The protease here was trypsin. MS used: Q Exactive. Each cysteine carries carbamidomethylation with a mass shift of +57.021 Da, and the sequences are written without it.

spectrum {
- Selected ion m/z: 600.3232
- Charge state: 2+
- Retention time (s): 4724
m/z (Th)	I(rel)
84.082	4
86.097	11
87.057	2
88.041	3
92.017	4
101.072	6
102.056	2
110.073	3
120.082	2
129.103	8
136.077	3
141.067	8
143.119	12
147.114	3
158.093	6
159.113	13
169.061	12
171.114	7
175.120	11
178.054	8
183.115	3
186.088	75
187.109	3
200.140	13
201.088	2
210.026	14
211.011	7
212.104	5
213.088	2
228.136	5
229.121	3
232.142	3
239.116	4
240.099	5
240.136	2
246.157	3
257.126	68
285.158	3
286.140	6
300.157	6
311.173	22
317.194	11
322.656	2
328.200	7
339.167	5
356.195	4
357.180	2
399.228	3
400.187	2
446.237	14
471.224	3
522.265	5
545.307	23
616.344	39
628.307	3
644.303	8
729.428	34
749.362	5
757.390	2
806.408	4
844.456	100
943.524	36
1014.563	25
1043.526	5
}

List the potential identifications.
ANAVDLAVEAAR - very high, 99%

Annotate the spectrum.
{"Imm-L/I": 86.10, "Imm-N": 87.06, "Imm-D": 88.04, "Imm-E": 102.06, "AV-CO internal": 143.12, "a2": 158.09, "b2-NH3": 169.06, "AV internal": 171.11, "y1": 175.12, "b2": 186.09, "EA internal": 201.09, "DL internal": 229.12, "b3-H2O": 239.12, "b3-NH3": 240.10, "y2": 246.16, "b3": 257.13, "NAV internal": 285.16, "AVD internal": 286.14, "DLA internal": 300.16, "y3": 317.19, "a4": 328.20, "b4-NH3": 339.17, "b4": 356.20, "AVDL internal": 399.23, "NAVD internal": 400.19, "y4": 446.24, "b5": 471.22, "y5": 545.31, "y6": 616.34, "y7": 729.43, "y8": 844.46, "y9": 943.52, "y10": 1014.56}

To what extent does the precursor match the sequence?
The mass error is +1.0 ppm, as the calculated m/z is 600.3226.